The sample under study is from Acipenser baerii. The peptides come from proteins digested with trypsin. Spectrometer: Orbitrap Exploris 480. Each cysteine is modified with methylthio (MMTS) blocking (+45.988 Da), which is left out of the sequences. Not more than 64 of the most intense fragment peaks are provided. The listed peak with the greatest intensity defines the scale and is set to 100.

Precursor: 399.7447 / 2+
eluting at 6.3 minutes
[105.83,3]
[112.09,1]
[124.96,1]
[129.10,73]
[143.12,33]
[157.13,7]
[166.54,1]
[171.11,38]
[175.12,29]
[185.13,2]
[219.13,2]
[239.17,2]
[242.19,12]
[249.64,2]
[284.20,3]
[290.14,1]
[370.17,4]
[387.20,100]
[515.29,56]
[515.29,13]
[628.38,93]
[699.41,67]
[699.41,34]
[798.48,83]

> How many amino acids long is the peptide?
7 residues in total.

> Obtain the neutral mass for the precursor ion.
797.475 Da, calculated as (m/z − 1.00728) × 2.

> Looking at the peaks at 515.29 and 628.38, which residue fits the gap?
Observed difference: 113.09. Matching residue: leucine or isoleucine (L/I). Residue mass: 113.08.

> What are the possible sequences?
{"VALKPDR": "99%"}

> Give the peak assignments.
112.09 imm(R-NH3), 143.12 a2, 157.13 internal AL-CO, 171.11 b2, 175.12 y1, 185.13 internal AL, 242.19 internal LK, 249.64 y4-NH3++, 284.20 b3, 290.14 y2, 370.17 y3-NH3, 387.20 y3, 515.29 y4, 628.38 y5, 699.41 y6, 798.48 precursor

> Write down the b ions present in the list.
b2 and b3.

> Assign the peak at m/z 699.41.
m/z 699.41 = y6; the last 6 residues (ALKPDR), charge 1+.